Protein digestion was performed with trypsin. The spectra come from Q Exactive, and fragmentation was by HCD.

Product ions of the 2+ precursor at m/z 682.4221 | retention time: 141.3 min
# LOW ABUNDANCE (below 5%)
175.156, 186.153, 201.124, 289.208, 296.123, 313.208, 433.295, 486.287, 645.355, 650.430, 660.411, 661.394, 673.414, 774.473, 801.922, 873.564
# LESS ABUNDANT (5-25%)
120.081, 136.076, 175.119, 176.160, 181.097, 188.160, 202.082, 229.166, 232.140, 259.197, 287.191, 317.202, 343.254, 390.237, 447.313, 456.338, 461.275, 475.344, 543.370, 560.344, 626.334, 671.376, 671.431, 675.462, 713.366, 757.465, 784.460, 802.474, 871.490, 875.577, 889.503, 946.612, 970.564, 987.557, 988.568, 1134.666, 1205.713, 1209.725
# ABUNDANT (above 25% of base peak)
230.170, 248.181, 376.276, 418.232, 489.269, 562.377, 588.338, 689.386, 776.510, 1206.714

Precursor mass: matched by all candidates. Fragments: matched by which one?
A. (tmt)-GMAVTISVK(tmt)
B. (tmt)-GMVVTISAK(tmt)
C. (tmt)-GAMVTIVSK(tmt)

Option A. Compare the matched b and y ions: 15 for A, 6 for B and 11 for C.

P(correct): 99%
Peak identities:
ion	m/z
int VT	201.124
whole tag	230.170
a1	259.197
b1	287.191
y1	376.276
a2	390.237
b2	418.232
a3	461.275
y2	475.344
b3	489.269
a4	560.344
y3	562.377
b4	588.338
a5	661.394
b5-H2O	671.376
p-H2O(2+)	673.414
y4	675.462
b5	689.386
a6	774.473
y5	776.510
b6-H2O	784.460
b6	802.474
b7-H2O	871.490
y6	875.577
b7	889.503
y7	946.612
b8-H2O	970.564
b8	988.568